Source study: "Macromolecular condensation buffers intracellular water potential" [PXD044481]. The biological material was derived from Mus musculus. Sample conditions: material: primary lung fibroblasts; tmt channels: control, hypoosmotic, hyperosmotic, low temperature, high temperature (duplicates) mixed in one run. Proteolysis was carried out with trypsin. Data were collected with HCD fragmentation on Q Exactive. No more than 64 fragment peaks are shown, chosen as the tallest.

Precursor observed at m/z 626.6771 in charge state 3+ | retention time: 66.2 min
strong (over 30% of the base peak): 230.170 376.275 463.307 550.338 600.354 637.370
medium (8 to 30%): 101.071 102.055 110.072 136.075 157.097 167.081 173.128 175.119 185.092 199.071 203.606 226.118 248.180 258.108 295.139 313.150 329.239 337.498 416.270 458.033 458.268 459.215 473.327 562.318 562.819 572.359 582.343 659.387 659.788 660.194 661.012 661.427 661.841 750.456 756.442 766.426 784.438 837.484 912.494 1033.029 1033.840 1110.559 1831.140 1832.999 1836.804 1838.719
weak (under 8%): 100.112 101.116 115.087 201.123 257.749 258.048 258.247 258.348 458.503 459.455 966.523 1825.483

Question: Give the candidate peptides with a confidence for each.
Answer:
1. [TMT6plex]-VSPSPSQESLSSSK[TMT6plex], 0.99

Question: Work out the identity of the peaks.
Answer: 376.275 = y_1+, 463.307 = y_2+, 550.338 = y_3+, 637.370 = y_4+, 750.456 = y_5+, 837.484 = y_6+, 966.523 = y_7+, 329.239 = b_1+, 416.270 = b_2+, 600.354 = b_4+, 784.438 = b_6+, 912.494 = b_7+, 582.343 = b_4-H2O+, 766.426 = b_6-H2O+, 1110.559 = b_9-H2O+, 572.359 = a_4+, 756.442 = a_6+, 157.097 = internal SP-CO, 167.081 = internal SP-H2O, 173.128 = internal SL-CO, 185.092 = internal SP, 201.123 = internal SL, 258.108 = internal QE, 295.139 = internal PSQ-H2O, 313.150 = internal PSQ, 101.071 = immonium Q, 102.055 = immonium E, 230.170 = cleaved tag

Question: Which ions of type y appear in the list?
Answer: y1, y2, y3, y4, y5, y6 and y7.